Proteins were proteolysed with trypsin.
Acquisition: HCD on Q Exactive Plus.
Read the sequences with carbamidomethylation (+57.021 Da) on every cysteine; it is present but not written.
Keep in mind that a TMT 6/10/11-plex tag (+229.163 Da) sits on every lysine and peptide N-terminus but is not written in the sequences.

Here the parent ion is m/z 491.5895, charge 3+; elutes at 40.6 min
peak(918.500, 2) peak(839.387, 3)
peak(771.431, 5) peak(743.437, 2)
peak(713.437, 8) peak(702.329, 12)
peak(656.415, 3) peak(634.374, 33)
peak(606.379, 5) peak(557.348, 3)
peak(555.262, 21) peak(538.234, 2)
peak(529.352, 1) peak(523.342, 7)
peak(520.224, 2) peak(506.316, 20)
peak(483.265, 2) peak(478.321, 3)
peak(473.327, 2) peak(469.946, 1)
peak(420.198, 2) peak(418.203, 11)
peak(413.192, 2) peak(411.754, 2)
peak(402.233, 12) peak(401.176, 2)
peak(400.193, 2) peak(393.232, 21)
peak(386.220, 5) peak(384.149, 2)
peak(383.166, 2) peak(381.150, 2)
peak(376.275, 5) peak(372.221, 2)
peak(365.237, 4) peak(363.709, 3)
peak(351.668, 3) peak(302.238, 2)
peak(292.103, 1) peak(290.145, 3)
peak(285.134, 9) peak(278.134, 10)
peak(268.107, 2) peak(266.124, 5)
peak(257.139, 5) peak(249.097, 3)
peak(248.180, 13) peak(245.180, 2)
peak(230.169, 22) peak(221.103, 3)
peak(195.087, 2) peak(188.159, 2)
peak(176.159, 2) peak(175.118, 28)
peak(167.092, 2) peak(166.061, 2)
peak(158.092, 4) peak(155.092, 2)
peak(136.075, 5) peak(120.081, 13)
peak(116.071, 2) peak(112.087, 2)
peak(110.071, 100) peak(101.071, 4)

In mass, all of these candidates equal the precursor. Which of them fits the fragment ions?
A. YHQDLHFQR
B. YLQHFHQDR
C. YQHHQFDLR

Candidate B.

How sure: 99%
Fragment ions:
- immonium H, 110.071
- b3, 634.374
- y1, 175.118
- whole tag, 230.169
- y4, 555.262
- b1, 393.232
- b2, 506.316
- immonium F, 120.081
- y5, 702.329
- y3, 418.203
- y4(2+), 278.134
- internal-HF, 285.134
- b4(2+), 386.220
- a3, 606.379
- immonium Y, 136.075
- internal-QH, 266.124
- internal-HF-CO, 257.139
- b4, 771.431
- y1-NH3, 158.092
- immonium Q, 101.071
- a1, 365.237
- y2, 290.145
- y6, 839.387
- a2, 478.321
- y5(2+), 351.668
- y3-NH3, 401.176
- a4, 743.437
- y4-NH3, 538.234
- internal-HQD, 381.150
- immonium R-NH3, 112.087
- y6(2+), 420.198
- b5, 918.500
- internal-QHF, 413.192
- y3-H2O, 400.193